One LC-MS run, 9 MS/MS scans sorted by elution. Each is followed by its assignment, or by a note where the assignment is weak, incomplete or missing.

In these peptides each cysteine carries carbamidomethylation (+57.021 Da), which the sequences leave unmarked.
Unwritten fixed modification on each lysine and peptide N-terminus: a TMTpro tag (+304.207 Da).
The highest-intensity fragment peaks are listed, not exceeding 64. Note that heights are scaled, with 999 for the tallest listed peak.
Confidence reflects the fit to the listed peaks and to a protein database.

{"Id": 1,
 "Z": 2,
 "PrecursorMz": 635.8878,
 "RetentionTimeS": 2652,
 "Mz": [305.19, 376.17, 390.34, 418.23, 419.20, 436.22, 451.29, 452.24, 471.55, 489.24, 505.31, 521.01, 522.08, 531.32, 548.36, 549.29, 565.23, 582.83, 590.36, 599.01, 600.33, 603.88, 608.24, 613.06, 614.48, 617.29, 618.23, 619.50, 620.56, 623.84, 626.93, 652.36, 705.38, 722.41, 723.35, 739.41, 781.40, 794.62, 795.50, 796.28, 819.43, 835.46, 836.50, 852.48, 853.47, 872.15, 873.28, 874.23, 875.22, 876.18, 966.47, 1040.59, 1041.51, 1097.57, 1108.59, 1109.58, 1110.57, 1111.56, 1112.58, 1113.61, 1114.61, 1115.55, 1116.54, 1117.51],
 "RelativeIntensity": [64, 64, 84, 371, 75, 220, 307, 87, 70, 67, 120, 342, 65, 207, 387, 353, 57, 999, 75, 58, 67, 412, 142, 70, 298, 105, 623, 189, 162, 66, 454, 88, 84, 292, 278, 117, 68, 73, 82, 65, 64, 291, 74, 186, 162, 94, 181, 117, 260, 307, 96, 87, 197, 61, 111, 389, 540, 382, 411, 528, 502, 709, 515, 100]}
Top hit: no confident match

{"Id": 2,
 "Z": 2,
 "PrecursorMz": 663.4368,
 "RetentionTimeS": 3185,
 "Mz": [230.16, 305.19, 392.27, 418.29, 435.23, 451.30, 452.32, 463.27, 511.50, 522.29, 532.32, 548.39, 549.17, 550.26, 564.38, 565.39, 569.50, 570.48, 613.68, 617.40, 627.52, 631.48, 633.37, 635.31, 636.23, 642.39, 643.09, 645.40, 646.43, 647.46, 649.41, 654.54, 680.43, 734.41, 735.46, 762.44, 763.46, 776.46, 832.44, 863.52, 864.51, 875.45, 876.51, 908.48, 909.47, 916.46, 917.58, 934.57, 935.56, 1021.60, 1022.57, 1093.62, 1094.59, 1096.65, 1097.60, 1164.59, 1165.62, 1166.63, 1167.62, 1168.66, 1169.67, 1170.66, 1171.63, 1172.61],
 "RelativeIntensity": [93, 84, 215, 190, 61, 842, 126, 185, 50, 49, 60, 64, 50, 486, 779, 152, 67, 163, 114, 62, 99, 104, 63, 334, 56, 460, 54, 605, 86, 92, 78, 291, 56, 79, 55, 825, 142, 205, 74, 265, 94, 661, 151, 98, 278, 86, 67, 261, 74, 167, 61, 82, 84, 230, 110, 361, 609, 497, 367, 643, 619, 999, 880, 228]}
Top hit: SATVLVK (prob. 60%)
Marked peaks: b1 392.27; a2 435.23; y1 451.30; y1 M+1 452.32; b2 463.27; y2-H2O 532.32; y2 550.26; b3 564.38; b3 M+1 565.39; y3-H2O or b4-H2O 645.40; p-H2O++ 654.54; y4 762.44; y4 M+1 763.46; b5 776.46; y5 863.52; y5 M+1 864.51; b6 875.45; b6 M+1 876.51; y6 934.57; y6 M+1 935.56

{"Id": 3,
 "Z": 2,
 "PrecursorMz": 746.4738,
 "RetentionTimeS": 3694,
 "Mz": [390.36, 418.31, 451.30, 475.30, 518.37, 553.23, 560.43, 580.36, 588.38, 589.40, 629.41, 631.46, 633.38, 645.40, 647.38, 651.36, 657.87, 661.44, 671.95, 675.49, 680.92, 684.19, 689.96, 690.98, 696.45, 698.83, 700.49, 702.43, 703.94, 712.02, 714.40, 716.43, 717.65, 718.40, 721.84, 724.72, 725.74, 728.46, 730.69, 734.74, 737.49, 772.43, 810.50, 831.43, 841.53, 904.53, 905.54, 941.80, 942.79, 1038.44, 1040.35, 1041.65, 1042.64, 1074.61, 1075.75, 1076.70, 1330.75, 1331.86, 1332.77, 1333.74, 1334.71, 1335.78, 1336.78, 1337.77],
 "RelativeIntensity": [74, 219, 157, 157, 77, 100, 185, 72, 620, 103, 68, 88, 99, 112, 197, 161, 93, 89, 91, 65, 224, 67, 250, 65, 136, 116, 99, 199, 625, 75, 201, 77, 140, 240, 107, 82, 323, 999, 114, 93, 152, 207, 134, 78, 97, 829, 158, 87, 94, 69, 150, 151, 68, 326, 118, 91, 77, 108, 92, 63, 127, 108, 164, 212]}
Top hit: IGLPGVAEK (prob. 80%)
Marked peaks: a1 390.36; b1 418.31; y1 451.30; b2 475.30; a3 560.43; y2 580.36; b3 588.38; b3 M+1 589.40; y3-H2O 633.38; y3 651.36; p-H2O++ 737.49; b6 841.53; y6 904.53; y6 M+1 905.54; b8 1041.65; b8 M+1 1042.64; y8 1074.61; y8 M+1 1075.75

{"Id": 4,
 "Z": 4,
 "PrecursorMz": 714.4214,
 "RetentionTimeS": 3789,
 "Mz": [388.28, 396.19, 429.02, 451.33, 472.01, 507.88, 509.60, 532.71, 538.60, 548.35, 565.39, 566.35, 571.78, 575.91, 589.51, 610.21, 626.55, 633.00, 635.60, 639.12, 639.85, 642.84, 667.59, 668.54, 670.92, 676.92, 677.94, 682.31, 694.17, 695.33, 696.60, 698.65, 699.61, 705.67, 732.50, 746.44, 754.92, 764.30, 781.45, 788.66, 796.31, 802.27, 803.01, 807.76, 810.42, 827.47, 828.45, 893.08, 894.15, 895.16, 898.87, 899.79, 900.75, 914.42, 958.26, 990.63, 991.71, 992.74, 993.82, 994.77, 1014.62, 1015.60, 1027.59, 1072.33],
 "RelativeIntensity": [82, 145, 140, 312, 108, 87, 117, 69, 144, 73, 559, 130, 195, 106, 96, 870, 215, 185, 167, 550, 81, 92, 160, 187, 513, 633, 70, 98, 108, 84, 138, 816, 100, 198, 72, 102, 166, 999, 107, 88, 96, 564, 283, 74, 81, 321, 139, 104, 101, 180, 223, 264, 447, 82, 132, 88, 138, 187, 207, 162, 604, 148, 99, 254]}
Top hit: KKDEISVDSLDFNK (prob. 95%)
Theoretical neutral mass: 2853.6594 Da | Matched intensity: 47% | Protein's organism: Homo sapiens | Residues whose order the peaks leave open: K1-S6, V7-D8
Marked peaks: y1 451.33; y2-NH3 548.35; y2 565.39; y2 M+1 566.35; y7++ or b7+++ 571.78; b8+++ 610.21; b9+++ 639.12; b10+++ 676.92; b5++ or b12+++ 764.30; b13+++ 802.27; b6++ 807.76; y4-NH3 810.42; y4 827.47; y4 M+1 828.45; b9++ 958.26; b10++ 1014.62; y6 1027.59; b11++ 1072.33

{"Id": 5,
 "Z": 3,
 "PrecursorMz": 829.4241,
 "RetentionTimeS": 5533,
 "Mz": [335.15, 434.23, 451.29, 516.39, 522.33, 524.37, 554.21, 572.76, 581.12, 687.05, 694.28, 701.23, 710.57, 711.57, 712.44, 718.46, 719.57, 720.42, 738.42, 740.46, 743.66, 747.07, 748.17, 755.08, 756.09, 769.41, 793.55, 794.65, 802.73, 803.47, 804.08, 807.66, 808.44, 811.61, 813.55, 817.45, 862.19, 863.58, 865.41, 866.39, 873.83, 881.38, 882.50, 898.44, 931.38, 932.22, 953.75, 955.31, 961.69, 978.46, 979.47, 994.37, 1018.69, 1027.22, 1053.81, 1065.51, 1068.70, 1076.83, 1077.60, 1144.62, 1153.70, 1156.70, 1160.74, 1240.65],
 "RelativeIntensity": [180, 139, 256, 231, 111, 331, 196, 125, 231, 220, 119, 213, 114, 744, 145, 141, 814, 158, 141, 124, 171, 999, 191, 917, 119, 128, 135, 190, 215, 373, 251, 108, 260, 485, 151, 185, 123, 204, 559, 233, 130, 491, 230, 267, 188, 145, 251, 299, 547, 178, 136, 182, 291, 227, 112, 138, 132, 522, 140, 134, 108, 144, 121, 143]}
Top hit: MVPTINAINYALGNEM[+15.9949]VCR (prob. 50%); alternatively M[+15.9949]VPTINAINYALGNEMVCR (prob. 40%)
Positional isomers that this scan does not fully resolve.
Protein's organism: Homo sapiens
Marked peaks (best match): y2 335.15; y3 434.23; y9-H2O++ 524.37; y4 581.12; b10++ 711.57; y12-H2O++ 719.57; b11++ 747.07; y13-H2O++ 755.08; b12-H2O++ 794.65; b12++ 803.47; y7 881.38; y7 M+1 882.50; b15++ 953.75; y8 994.37; b16++ 1027.22; y9 1065.51; b17++ 1076.83; b8 1144.62; b18++ 1156.70

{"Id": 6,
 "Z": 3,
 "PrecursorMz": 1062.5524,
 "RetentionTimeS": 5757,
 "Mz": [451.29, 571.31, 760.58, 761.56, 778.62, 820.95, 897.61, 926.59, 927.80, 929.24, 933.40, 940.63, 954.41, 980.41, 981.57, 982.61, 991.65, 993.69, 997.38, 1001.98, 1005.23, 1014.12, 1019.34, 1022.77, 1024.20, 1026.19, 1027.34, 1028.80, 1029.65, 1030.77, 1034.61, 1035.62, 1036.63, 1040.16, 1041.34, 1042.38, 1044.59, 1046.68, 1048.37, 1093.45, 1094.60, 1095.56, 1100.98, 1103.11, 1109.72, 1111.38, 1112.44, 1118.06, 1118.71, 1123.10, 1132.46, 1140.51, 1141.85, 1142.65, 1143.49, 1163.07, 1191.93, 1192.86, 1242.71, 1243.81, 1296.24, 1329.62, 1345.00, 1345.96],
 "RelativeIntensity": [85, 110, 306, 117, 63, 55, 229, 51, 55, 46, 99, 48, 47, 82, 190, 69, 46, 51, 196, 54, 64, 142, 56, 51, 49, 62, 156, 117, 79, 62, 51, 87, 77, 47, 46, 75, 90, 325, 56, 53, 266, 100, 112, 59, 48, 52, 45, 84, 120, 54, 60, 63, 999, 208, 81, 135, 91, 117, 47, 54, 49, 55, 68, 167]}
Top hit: GDPFFILPSFQSESSTPSTGGFSGK (prob. 90%)
Theoretical neutral mass: 3184.6214 Da | Matched intensity: 42% | Protein's organism: Homo sapiens | Residues whose order the peaks leave open: G1-I6, P8-S9, F10-S12, E13-S14, S18-F22, S23-G24
Marked peaks: y1 451.29; y9++ 571.31; b12++ 820.95; y16++ 954.41; b6 981.57; b6 M+1 982.61; b16-H2O++ 1014.12; y8 1044.59; y18++ 1046.68; b7 1094.60; b7 M+1 1095.56; y19++ 1103.11; y9 1141.85; y9 M+1 1142.65; y10 1242.71; b22++ 1296.24; y11 1329.62

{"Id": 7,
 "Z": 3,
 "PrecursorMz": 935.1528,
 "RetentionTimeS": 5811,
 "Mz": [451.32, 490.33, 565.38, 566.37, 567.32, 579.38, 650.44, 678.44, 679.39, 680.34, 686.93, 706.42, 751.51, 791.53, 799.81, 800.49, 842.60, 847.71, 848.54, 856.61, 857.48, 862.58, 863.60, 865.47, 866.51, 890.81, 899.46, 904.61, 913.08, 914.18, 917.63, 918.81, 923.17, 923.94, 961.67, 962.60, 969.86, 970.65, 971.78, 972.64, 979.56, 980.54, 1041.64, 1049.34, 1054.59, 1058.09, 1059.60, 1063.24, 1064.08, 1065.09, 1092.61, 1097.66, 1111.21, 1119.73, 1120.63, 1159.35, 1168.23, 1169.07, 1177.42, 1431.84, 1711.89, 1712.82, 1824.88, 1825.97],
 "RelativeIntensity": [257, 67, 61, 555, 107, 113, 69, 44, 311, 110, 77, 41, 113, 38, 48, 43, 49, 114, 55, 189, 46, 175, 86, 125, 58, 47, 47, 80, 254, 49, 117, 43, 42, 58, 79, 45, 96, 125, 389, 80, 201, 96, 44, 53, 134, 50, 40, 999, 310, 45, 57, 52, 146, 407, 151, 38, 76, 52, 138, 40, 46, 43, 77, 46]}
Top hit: M[+15.9949]PTVDDILEQVGESGWFQK (prob. 50%)
Marked peaks: y1 451.32; y2 579.38; b3 650.44; y11++ 799.81; y12-H2O++ 847.71; y12++ 856.61; b13-H2O++ 865.47; y13++ 913.08; y14++ 970.65; b6 979.56; b6 M+1 980.54; b7 1092.61; b18++ 1177.42; y12 1711.89; y12 M+1 1712.82; y13 1824.88; y13 M+1 1825.97

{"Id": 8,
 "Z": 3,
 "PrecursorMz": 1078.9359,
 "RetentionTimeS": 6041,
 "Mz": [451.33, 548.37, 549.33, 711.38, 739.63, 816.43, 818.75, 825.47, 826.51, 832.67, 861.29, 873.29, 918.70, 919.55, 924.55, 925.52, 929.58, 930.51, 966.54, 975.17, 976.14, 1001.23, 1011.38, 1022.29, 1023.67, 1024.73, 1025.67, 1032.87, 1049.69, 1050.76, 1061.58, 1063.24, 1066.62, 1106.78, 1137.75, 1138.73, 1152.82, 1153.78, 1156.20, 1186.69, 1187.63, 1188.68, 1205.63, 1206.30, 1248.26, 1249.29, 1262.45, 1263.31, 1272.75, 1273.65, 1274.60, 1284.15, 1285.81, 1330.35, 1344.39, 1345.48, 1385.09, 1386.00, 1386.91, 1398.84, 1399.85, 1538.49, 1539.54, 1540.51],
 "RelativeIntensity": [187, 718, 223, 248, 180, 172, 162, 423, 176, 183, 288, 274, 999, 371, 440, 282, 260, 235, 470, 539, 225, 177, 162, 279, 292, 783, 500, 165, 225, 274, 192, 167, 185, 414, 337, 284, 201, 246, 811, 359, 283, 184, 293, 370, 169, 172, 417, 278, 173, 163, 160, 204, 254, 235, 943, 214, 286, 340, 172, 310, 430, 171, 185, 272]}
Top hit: not identified

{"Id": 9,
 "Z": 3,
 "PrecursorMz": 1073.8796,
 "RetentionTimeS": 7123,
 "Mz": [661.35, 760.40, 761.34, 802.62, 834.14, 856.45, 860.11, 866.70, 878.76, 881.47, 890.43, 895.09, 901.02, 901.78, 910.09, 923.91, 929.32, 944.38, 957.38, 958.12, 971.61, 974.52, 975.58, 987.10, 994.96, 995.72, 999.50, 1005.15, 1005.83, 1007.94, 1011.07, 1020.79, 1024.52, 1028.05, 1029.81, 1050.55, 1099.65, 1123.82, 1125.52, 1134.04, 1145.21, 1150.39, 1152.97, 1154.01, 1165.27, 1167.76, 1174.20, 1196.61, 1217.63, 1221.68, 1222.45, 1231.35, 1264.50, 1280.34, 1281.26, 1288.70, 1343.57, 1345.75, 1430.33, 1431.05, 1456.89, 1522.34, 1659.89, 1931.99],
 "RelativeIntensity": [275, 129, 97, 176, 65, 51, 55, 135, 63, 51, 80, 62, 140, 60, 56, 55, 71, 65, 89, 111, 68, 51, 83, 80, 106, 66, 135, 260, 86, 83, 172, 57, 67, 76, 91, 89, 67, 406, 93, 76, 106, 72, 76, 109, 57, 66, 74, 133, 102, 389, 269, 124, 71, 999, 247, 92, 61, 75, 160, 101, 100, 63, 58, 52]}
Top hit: unidentified

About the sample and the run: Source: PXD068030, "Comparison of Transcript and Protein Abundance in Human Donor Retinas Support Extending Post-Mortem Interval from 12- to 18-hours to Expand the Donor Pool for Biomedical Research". Source organism: Homo sapiens. Conditions of this sample: material: retina (macular punch inferior to fovea); mixed in multiplex: post-mortem interval 12 h and 18 h, 7 donors; fraction: high pH fraction 32% acetonitrile. Protein cleavage by trypsin. The instrument was Orbitrap Eclipse, and the fragmentation method was CID. Fragment masses are of low resolution, good to about 0.5 m/z.